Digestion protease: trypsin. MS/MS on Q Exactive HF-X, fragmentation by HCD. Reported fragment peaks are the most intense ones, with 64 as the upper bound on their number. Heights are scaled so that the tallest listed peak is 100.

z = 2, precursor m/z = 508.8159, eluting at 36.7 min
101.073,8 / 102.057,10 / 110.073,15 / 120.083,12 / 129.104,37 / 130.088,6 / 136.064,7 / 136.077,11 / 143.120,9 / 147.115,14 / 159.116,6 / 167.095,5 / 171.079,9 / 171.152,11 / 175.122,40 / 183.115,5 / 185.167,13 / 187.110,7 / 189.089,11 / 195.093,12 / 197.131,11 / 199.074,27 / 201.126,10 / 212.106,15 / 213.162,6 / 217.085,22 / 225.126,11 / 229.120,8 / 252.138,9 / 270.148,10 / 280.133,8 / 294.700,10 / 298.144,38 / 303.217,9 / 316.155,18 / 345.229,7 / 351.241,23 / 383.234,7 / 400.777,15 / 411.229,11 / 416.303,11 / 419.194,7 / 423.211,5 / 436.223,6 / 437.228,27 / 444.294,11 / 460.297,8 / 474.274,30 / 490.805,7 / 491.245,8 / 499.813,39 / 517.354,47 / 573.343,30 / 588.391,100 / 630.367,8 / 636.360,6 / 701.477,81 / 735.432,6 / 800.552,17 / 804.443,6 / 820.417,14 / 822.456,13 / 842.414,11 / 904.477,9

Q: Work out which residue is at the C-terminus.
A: R, arginine.

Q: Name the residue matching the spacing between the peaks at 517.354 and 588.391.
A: Gap: 71.037 | Match: alanine (A) | Residue mass: 71.037

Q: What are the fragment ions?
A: y1 +R 175.122, y2 +K 303.217, y3 +I 416.303, y4 +T 517.354, y5 +A 588.391, y5++ 294.700, y6 +L 701.477, y6++ 351.241, y7 +V 800.552, y7++ 400.777, y8++ +S 444.294, b2 +ES 217.085, b3 +V 316.155, b2-H2O 199.074, b3-H2O 298.144, b4-H2O 411.229, a1 102.057, a2 189.089, precursor-H2O++ 499.813, int SV-CO 159.116, int VL-CO 185.167, int SV 187.110, int VL 213.162

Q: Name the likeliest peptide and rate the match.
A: ESVLATIKR [confident]

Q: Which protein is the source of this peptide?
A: Energizing coupling factor of ABC influx transporter (ATP-binding protein) (ecfA, A0A1D2KUQ9, Brochothrix thermosphacta), residues 179 to 187.

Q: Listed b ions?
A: b2 and b3.

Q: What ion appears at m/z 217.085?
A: Identity of m/z 217.085: b2 - the first 2 residues (ES), charge 1+.

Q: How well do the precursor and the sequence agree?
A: Referenced to the computed m/z of 508.8086, the error is +14.4 ppm.